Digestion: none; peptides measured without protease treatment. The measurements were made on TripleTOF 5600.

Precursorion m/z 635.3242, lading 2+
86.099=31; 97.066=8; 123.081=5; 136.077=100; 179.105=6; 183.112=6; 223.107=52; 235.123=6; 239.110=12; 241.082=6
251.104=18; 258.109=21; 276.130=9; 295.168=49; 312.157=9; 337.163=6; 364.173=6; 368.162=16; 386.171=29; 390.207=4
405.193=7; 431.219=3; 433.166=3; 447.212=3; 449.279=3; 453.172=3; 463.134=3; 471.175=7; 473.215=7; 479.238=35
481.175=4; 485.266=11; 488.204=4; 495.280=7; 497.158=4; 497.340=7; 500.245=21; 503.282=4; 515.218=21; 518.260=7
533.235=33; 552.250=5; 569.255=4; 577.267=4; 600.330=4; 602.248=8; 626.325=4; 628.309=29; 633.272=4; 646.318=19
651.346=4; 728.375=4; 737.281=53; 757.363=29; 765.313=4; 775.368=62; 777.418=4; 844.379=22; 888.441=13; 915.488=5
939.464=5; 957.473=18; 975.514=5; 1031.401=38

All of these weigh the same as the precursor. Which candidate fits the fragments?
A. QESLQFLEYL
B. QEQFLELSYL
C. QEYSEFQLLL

B, sequence QEQFLELSYL.

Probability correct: 99%
Peak identities:
- 295.168: y2
- 495.280: y4
- 258.109: b2
- 386.171: b3
- 533.235: b4
- 646.318: b5
- 775.368: b6
- 888.441: b7
- 241.082: b2-NH3
- 368.162: b3-H2O
- 515.218: b4-H2O
- 628.309: b5-H2O
- 757.363: b6-H2O
- 957.473: b8-H2O
- 626.325: precursor-H2O^2
- 223.107: int. SY-CO
- 251.104: int. SY
- 518.260: int. EQFL
- 86.099: immonium L/I
- 136.077: immonium Y